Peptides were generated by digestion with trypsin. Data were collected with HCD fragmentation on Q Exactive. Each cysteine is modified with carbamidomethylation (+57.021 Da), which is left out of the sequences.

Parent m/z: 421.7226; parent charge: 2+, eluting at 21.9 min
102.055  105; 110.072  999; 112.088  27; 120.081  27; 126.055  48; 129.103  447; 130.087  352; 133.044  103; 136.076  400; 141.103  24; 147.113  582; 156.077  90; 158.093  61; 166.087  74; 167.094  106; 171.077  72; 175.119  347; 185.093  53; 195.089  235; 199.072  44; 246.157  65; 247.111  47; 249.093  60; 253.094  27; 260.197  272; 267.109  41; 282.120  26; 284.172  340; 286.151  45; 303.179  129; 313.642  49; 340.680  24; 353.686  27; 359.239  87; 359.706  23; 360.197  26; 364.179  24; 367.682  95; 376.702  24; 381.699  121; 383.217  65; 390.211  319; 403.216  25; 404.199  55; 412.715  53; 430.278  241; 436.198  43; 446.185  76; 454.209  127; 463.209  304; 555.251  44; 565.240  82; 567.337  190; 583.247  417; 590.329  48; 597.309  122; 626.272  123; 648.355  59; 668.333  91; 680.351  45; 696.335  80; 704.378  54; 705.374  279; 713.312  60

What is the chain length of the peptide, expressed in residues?
Number of residues: 8.

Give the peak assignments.
147.113 [y1 +K], 260.197 [y2 +L], 648.355 [y6], 705.374 [y7 +G], 195.089 [b2 +HG], 282.120 [b3 +S], 454.209 [b5 +TA], 583.247 [b6 +E], 696.335 [b7 +L], 129.103 [y1-18], 130.087 [y1-17], 436.198 [b5-18], 565.240 [b6-18], 167.094 [a2], 555.251 [a6], 668.333 [a7], 412.715 [prec-18^2+], 102.055 [immonium E], 110.072 [immonium H]

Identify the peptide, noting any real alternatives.
HGSTAELK
Estimated probability: 99%